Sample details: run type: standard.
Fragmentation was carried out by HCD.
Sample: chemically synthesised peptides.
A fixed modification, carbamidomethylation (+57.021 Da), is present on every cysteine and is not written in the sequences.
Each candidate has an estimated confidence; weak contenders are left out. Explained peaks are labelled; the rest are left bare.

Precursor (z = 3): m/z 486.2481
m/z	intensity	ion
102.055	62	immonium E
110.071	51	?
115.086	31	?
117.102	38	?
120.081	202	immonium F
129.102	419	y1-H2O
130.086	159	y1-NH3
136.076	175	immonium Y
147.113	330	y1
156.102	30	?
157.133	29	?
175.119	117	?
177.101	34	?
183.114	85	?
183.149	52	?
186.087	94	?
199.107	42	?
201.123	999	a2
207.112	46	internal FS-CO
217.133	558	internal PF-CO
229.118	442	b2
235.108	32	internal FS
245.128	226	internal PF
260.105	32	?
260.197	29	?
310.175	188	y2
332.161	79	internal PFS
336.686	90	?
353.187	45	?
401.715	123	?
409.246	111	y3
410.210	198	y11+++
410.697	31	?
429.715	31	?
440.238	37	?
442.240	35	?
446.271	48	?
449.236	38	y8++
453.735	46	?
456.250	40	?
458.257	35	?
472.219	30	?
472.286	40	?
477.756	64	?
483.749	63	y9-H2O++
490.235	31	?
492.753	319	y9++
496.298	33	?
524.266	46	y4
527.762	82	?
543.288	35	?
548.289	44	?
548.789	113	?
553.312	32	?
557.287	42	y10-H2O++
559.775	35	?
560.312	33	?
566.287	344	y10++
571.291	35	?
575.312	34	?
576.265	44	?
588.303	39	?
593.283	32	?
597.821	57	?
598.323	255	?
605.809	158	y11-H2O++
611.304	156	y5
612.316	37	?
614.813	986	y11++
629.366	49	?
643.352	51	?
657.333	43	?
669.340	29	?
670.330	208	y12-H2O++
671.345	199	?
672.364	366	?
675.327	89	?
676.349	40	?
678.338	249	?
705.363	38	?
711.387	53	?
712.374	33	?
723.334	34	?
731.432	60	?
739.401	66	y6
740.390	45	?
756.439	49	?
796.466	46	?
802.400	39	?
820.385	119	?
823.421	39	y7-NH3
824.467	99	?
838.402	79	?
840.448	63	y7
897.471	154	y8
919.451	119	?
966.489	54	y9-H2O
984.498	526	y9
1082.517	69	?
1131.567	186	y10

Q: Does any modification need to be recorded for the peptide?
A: No, none.

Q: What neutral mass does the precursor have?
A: Using (m/z − 1.00728) × 3, the mass is 1455.722 Da.

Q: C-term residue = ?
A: Lysine, symbol K.

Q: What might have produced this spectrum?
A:
  VEPFSGTKSDVYK: very strong, 99%
Probable co-eluting peptide: RVTEGQIPETGLR, charge 3, m/z 485.93; its peaks: 175.119 y1 | 446.271 y4 | 543.288 b5 | 575.312 y5 | 671.345 b6 | 672.364 y6